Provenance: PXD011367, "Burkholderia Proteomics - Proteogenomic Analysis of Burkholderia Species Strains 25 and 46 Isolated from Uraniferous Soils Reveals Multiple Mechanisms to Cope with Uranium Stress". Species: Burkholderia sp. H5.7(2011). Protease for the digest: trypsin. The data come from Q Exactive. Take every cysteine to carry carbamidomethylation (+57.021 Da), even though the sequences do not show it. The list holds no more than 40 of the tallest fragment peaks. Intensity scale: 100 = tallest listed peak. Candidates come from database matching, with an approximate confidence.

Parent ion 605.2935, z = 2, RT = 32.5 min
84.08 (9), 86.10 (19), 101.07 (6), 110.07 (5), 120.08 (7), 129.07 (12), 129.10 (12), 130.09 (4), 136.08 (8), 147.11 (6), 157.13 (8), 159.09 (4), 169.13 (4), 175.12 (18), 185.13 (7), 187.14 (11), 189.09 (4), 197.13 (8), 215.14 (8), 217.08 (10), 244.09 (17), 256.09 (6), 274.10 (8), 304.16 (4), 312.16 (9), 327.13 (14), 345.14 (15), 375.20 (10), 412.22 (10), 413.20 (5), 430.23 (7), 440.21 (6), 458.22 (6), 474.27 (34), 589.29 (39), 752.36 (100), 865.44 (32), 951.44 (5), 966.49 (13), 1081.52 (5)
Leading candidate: AGDTLYDVAER
ID confidence: 0.99
Modifications: none
Chemical formula: C51H80N14O20
Monoisotopic mass: 1208.5673 Da
Residues whose order the peaks leave open: A1-G2
Marked peaks: 175.12 = y1, 304.16 = y2, 375.20 = y3, 474.27 = y4, 589.29 = y5, 752.36 = y6, 865.44 = y7, 966.49 = y8, 1081.52 = y9, 129.07 = b2, 244.09 = b3, 345.14 = b4, 458.22 = b5, 327.13 = b4-H2O, 440.21 = b5-H2O, 101.07 = a2, 430.23 = a5, 187.14 = internal TL-CO, 189.09 = internal DT-CO, 197.13 = internal TL-H2O, 215.14 = internal TL, 217.08 = internal DT, 256.09 = internal GDT-H2O, 274.10 = internal GDT, 86.10 = immonium L/I, 136.08 = immonium Y